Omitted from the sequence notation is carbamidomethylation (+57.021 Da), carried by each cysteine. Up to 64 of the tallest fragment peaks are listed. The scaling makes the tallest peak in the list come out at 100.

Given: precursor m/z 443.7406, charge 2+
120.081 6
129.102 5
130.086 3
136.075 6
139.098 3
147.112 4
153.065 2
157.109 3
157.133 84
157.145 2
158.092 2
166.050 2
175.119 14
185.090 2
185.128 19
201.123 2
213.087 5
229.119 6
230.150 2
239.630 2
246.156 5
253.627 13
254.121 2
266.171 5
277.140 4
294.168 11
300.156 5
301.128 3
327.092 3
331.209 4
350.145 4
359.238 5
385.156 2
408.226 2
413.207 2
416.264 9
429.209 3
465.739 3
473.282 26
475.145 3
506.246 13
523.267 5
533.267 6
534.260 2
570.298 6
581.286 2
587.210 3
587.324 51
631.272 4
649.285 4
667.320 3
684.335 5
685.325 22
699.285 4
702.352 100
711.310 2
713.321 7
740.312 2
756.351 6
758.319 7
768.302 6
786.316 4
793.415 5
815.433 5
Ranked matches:
1. ALDNGGLAR - firm, 99%
Formula: C36H63N13O13; Calculated mass: 885.4668 Da; Precursor mass error: -0.2 ppm; Explained intensity: 68%; Bond coverage: 8 of 8; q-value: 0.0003; Protein's organism: Homo sapiens; Residues the ladder does not order: none
Explained peaks: 157.109 = y_1-H2O, 157.133 = a_2, 158.092 = y_1-NH3, 175.119 = y_1, 185.128 = b_2, 201.123 = LD-CO internal, 229.119 = LD internal, 246.156 = y_2, 294.168 = y_6^2+, 300.156 = b_3, 359.238 = y_3, 408.226 = y_8^2+, 416.264 = y_4, 473.282 = y_5, 570.298 = y_6-NH3, 587.324 = y_6, 684.335 = y_7-H2O, 685.325 = y_7-NH3, 702.352 = y_7, 815.433 = y_8

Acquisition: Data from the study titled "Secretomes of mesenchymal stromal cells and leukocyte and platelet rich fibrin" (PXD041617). This sample is of Homo sapiens origin. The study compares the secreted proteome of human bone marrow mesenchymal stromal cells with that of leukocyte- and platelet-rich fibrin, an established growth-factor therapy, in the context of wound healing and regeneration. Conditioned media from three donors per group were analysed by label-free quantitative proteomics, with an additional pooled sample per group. Sample details: material: L-PRF conditioned medium; extract: conditioned medium, 3 kDa ultrafiltration. Proteins were digested with trypsin. Instrument: LTQ Orbitrap Elite, HCD.